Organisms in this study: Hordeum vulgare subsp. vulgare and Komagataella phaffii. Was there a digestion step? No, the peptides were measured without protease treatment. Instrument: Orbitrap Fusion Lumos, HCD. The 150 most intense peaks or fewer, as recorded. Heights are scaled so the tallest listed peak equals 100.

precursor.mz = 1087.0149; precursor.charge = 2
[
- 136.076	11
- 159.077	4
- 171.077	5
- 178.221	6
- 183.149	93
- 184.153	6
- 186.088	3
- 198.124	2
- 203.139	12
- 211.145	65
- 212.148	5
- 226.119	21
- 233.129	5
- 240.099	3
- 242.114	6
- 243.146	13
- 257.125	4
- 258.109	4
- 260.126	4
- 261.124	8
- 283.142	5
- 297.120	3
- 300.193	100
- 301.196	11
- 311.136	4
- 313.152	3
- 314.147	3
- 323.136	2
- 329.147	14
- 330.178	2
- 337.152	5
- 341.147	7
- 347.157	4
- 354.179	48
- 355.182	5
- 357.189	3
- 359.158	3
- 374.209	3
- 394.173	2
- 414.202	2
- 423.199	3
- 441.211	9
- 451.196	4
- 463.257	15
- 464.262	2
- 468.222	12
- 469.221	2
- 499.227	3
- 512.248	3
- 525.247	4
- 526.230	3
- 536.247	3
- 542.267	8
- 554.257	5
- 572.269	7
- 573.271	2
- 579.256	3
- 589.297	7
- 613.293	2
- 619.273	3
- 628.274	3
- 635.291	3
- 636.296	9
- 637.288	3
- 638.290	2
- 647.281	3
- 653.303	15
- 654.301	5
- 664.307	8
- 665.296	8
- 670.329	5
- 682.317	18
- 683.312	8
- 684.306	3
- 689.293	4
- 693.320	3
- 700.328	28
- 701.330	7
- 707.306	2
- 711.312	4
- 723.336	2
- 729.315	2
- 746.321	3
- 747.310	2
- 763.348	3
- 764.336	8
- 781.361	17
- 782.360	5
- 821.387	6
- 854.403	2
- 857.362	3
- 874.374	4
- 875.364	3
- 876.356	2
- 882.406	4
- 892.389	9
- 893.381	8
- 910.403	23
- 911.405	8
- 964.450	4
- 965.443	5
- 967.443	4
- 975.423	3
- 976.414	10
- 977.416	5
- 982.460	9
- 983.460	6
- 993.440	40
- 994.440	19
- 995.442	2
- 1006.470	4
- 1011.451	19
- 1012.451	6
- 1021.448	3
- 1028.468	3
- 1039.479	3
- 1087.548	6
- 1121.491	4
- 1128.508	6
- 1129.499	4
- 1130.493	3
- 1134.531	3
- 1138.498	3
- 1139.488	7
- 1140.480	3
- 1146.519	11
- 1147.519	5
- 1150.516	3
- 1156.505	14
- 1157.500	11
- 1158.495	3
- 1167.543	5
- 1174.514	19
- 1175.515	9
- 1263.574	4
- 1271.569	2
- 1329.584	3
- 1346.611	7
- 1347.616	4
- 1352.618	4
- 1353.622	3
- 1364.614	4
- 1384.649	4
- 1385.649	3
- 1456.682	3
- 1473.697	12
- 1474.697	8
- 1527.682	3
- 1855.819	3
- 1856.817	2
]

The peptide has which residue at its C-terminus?
Alanine (A).

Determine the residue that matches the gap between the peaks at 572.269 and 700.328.
The distance between the peaks is 128.059, which fits the residue mass of glutamine (Q), 128.059.

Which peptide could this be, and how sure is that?
  SATSPQQPGQGQGQQETYPIA - 0.99

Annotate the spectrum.
immonium Y at 136.076, b2 at 159.077, y2 at 203.139, b3-H2O at 242.114, b3 at 260.126, QPG internal at 283.142, y3 at 300.193, y3 M+1 at 301.196, SPQ internal at 313.152, QGQ internal at 314.147, b4-H2O at 329.147, QET-H2O internal at 341.147, b4 at 347.157, PQQ internal at 354.179, PQQ internal M+1 at 355.182, QET internal at 359.158, YPI internal at 374.209, TSPQ internal at 414.202, SPQQ internal at 441.211, y4 at 463.257, y4 M+1 at 464.262, PGQGQ internal at 468.222, PGQGQ internal M+1 at 469.221, b6-H2O at 554.257, b6 at 572.269, b6 M+1 at 573.271, b7-H2O at 682.317, b7 at 700.328, b7 M+1 at 701.330, b9 at 854.403, b10-H2O at 964.450, b10-NH3 at 965.443, b10 at 982.460, b10 M+1 at 983.460, b11 at 1039.479, b12-NH3 at 1150.516, b12 at 1167.543, b14 at 1352.618, b14 M+1 at 1353.622, y14-NH3 at 1456.682, y14 at 1473.697, y14 M+1 at 1474.697, b18-H2O at 1855.819, b18-H2O M+1 at 1856.817

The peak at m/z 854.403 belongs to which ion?
The signal at m/z 854.403 is annotated b9: the first 9 residues (SATSPQQPG), charge 1+.

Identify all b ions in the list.
b2, b3, b4, b6, b7, b9, b10, b11, b12 and b14.